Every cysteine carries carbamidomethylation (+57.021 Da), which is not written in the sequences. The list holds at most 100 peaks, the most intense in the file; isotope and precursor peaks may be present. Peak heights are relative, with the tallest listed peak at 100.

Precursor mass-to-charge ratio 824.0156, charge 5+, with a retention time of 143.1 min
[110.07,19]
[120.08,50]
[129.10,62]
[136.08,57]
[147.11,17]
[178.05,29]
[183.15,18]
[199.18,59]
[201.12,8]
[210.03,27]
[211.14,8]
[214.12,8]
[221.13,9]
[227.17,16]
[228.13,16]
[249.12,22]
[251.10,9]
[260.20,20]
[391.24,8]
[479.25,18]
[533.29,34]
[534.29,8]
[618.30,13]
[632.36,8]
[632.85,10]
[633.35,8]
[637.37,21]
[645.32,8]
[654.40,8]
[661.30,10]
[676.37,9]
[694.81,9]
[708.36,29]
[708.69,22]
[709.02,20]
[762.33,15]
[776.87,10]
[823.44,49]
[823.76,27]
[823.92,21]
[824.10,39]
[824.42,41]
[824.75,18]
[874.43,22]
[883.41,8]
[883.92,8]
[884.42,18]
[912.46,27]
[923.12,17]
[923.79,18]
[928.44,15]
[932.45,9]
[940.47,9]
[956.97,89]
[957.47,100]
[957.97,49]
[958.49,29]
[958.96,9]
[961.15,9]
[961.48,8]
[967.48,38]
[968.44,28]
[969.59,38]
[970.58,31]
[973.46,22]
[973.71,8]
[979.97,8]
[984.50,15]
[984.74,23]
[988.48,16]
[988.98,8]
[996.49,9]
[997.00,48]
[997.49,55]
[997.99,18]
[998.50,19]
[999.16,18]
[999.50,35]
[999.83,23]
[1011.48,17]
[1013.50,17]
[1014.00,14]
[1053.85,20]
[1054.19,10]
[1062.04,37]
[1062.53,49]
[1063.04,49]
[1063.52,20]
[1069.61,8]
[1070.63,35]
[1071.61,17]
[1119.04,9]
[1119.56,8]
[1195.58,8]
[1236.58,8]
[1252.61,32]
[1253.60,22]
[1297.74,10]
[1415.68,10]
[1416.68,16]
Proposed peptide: LIKNNASTDYDLSDKSINPLGGFVHYGEVTNDFVMLK as its M+1 isotope - 0.90
PTMs: none; Elemental formula: C184H284N46O59S; Monoisotopic mass: 4114.0357 Da; Observed mass: 4115.042 Da (M+1 peak); Residues whose order the peaks leave open: K3-A6, S7-D9, S13-S16, G22-V24, E28-V29, T30-D32, F33-V34
Assigned peaks: H immonium (110.07) | F immonium (120.08) | y1-H2O+ (129.10) | Y immonium (136.08) | y1+ (147.11) | PL-CO internal (183.15) | a2+ (199.18) | LS internal (201.12) | PL internal (211.14) | b2+ (227.17) | IN internal (228.13) | y2+ (260.20) | y3+ (391.24) | b9++ (479.25) | b11++ (618.30) | y5+ (637.37) | b6+ (654.40) | y12++ (708.36) | y13++ (776.87) | b16-H2O++ (874.43) | b16++ (883.41) | b16++ isotope (883.92) | y25+++ (923.12) | y16++ (928.44) | b9-NH3+ (940.47) | y17++ (956.97) | y17++ isotope (957.47) | y8+ (967.48) | b18-NH3++ (988.48) | b18-NH3++ isotope (988.98) | b18++ (997.00) | y27+++ (999.16) | y27+++ isotope (999.50) | y27+++ 2nd isotope (999.83) | y18++ (1013.50) | y18++ isotope (1014.00) | y19++ (1062.04) | y20++ (1119.04) | y10+ (1195.58) | y11+ (1252.61) | y12+ (1415.68) | y12+ isotope (1416.68)

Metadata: The sample was prepared from Homo sapiens. A method paper presenting a Bayesian model for differential expression in labelling-based quantitative proteomics, which analyses peptide-level ratios. These runs belong to a benchmark in which the UPS1 standard protein mixture was spiked in at different amounts, so the differential expression states are known. The proteins were cleaved with trypsin. Precursor fragmentation: HCD.